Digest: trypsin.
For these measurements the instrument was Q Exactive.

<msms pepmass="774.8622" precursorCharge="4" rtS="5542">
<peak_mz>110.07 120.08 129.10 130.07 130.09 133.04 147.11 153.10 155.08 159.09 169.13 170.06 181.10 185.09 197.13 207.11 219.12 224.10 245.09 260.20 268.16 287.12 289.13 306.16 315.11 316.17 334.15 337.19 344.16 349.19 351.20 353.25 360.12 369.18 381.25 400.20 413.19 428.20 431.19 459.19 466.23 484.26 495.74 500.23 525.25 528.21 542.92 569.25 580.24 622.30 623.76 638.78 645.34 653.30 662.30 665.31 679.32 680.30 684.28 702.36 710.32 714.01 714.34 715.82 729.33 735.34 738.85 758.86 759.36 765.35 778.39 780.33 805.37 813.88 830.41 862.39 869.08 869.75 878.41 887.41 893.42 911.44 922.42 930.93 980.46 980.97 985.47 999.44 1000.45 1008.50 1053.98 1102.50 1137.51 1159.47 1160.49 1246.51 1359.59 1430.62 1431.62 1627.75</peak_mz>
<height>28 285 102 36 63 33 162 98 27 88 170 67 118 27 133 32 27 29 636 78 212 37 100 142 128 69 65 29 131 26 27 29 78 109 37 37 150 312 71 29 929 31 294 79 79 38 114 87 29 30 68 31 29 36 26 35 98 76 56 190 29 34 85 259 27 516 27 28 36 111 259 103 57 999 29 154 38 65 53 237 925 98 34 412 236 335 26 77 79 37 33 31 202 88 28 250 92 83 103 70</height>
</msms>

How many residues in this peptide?
A total of 28 residues.

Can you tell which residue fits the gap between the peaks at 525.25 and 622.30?
The match is proline (P): gap 97.05, residue mass 97.05.

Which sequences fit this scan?
- LPGC(+57.02)PPGVDPM(+15.99)VSFPVALSC(+57.02)HC(+57.02)GPC(+57.02)QIK 0.95

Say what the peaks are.
813.88 (y(14)++), 466.23 (PPGVD internal), 893.42 (b(9)), 245.09 (PM(+15.99) internal), 735.34 (y(19)+++), 930.93 (y(16)++), 980.97 (y(17)++ isotope), 428.20 (b(4)), 120.08 (immonium F), 715.82 (y(12)++), 778.39 (b(8)), 1246.51 (y(10)), 887.41 (y(15)++), 980.46 (y(17)++), 268.16 (b(3)), 1137.51 (b(11)), 702.36 (y(6)), 169.13 (PV-CO internal), 147.11 (y(1)), 862.39 (y(7)), 197.13 (PV internal), 344.16 (PM(+15.99)V internal), 315.11 (PGC(+57.02) internal), 542.92 (y(14)+++), 765.35 (y(13)++), 369.18 (PGVD internal), 1431.62 (y(12) isotope), 129.10 (y(1)-H2O), 679.32 (b(7)), 1359.59 (y(11)), 1159.47 (y(9)), 1430.62 (y(12)), 525.25 (b(5)), 1000.45 (y(8) isotope), 500.23 (y(8)++), 360.12 (DPM(+15.99) internal), 260.20 (y(2)), 999.44 (y(8)), 680.30 (y(11)++), 431.19 (PM(+15.99)VS internal), 623.76 (y(10)++), 130.09 (y(1)-NH3), 805.37 (y(14)-NH3++), 878.41 (y(15)-H2O++), 381.25 (PVAL internal), 400.20 (a(4)), 922.42 (y(16)-NH3++), 1053.98 (y(18)++), 133.04 (immonium C(cam)), 1102.50 (y(19)++), 622.30 (b(6)), 580.24 (y(9)++), 459.19 (VDPM(+15.99) internal), 645.34 (y(5)), 758.86 (prec-CH4SO++++), 110.07 (immonium H), 351.20 (PPGV internal), 155.08 (PG internal)

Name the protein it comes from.
Lutropin/choriogonadotropin subunit beta (LHB, P08751), residues 89 to 116; it is shared, with other genes numbering 1.

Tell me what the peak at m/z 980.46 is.
The ion y(17)++ accounts for m/z 980.46: the last 17 residues (VSFPVALSCHCGPCQIK), charge 2+.

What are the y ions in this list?
y1, y2, y5, y6, y7, y8, y9, y10, y11, y12, y13, y14, y15, y16, y17, y18 and y19.